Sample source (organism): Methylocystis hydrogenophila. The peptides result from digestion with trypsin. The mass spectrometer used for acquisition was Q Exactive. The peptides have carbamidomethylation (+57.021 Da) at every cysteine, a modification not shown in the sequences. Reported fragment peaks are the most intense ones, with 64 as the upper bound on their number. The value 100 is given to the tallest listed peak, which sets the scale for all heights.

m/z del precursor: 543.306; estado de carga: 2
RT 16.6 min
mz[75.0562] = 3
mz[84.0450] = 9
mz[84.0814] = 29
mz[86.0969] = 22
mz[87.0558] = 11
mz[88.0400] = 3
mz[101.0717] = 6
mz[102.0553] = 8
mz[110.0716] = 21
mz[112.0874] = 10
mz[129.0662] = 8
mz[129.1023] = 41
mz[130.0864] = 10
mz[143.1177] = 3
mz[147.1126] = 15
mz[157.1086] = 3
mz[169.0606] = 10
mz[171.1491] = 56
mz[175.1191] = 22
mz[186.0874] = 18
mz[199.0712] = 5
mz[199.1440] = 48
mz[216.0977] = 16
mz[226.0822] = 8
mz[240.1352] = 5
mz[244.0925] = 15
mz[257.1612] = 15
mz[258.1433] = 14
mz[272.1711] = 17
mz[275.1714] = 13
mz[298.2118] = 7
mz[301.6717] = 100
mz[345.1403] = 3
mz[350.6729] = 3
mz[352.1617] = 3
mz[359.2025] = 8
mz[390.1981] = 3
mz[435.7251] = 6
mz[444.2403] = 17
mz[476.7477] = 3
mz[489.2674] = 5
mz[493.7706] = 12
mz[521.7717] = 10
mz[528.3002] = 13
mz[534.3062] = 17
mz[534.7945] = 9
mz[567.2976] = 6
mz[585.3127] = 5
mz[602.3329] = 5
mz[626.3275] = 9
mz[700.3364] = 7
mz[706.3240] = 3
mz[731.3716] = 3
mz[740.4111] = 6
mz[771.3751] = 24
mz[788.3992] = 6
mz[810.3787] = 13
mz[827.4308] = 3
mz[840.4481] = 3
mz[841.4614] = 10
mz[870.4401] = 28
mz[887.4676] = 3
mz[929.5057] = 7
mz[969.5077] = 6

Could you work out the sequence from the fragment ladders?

Neutral mass 1084.597 Da (precursor m/z 543.306, 2+).

The y ions, taken from the C-terminus, build up from water plus a proton (19.018):
y1 175.1191: +156.1013 = R
y2 272.1711: +97.0520 = P
y3 359.2025: +87.0314 = S
y5 602.3329: +243.1304 = a gap that fits D + K, or R + S (order open)
y 788.3992: +186.0663 = a gap that fits W, or A + D, or E + G (order open)
y 887.4676: +99.0684 = V
Last y ion to whole peptide (MH+): 198.14 = possibly V + V

We read the b series from the N-terminus, starting from a proton (1.007):
b2 199.1440: +198.1367 = possibly V + V
b3 298.2118: +99.0678 = V

That gives [198.1367 Da]V[186.0663 Da][243.1304 Da]SPR; these steps do not settle the rest.

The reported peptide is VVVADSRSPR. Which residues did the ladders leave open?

198.1367: VV, 198.137 by calculation
186.0663: AD, 186.064 by calculation
243.1304: SR, 243.133 by calculation
The whole peptide comes to 1084.599 Da, against 1084.597 measured.

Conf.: 0.99
Assigned peaks: [(175.1191, "y1"), (272.1711, "y2"), (359.2025, "y3"), (602.3329, "y5"), (301.6717, "y5²⁺"), (788.3992, "y7"), (887.4676, "y8"), (444.2403, "y8²⁺"), (493.7706, "y9²⁺"), (199.1440, "b2"), (298.2118, "b3"), (157.1086, "y1-H2O"), (585.3127, "y5-NH3"), (700.3364, "y6-NH3"), (350.6729, "y6-NH3²⁺"), (771.3751, "y7-NH3"), (870.4401, "y8-NH3"), (435.7251, "y8-NH3²⁺"), (969.5077, "y9-NH3"), (171.1491, "a2"), (534.7945, "precursor-NH3²⁺"), (88.0400, "imm D"), (112.0874, "imm R-NH3")]